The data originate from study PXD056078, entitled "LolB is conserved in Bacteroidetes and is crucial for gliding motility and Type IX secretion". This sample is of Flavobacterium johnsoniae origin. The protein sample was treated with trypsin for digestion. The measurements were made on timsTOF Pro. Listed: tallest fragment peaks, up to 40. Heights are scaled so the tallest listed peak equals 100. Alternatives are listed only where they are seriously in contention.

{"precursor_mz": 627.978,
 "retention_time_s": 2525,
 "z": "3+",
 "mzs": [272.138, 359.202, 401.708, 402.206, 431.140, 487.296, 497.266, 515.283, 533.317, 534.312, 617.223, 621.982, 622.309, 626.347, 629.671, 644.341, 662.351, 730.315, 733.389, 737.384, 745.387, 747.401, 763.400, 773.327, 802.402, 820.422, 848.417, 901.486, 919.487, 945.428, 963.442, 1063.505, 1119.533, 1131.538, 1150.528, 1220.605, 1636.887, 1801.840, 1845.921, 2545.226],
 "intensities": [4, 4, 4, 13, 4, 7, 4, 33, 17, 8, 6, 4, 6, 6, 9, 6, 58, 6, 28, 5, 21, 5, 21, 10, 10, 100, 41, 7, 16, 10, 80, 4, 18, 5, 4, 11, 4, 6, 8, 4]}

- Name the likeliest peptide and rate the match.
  {"KGESIFTGVDDAEWLSK": "99%"}

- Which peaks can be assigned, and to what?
  * 401.708 = b8-H2O^2
* 431.140 = int DDAE
* 515.283 = b5
* 621.982 = precursor-H2O^3
* 622.309 = precursor-NH3^3
* 644.341 = b6-H2O
* 662.351 = b6
* 733.389 = y6
* 745.387 = b7-H2O
* 763.400 = b7
* 820.422 = b8
* 848.417 = y7
* 901.486 = b9-H2O
* 919.487 = b9
* 945.428 = y8-H2O
* 963.442 = y8
* 1119.533 = y10
* 1131.538 = b11-H2O

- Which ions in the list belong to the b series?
  b5, b6, b7, b8 and b9.